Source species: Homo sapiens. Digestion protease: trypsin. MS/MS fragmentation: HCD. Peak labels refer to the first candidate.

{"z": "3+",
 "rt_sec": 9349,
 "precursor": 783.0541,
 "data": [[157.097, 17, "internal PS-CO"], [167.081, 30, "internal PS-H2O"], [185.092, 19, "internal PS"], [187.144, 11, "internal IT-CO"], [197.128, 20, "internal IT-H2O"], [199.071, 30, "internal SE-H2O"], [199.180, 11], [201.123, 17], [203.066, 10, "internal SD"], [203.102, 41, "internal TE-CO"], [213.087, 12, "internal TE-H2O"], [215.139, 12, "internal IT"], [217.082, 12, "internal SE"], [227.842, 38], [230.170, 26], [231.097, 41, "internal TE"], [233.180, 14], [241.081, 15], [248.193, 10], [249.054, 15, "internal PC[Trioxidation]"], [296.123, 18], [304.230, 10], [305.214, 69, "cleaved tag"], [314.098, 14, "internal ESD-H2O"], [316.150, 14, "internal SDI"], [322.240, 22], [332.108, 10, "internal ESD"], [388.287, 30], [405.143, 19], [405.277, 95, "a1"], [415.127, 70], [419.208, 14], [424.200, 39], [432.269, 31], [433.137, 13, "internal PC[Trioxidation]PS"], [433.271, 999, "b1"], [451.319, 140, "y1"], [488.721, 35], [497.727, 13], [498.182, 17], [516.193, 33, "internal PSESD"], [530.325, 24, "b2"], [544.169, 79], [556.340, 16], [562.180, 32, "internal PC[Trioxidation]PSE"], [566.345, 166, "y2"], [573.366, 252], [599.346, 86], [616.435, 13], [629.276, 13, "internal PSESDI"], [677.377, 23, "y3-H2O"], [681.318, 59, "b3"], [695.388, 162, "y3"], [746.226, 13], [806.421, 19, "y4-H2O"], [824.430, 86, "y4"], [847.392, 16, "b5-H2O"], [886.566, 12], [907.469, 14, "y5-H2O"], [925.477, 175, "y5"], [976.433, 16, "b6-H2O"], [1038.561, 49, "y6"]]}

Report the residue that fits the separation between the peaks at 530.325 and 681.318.
The difference is 150.993, which corresponds to cysteine (C) with trioxidation, residue mass 150.994.

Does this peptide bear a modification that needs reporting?
Yes, it bears a TMTpro tag on the N-terminus, trioxidation on C3 and a TMTpro tag on K15.

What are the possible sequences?
[TMTpro]-QPC[Trioxidation]PSESDIITEEDK[TMTpro]
How sure: 90%

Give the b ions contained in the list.
b1, b2 and b3.

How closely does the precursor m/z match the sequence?
Compared with the calculated m/z (783.0537), the error amounts to +0.5 ppm.

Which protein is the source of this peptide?
PC4 and SFRS1-interacting protein (PSIP1, O75475), residues 202 to 216.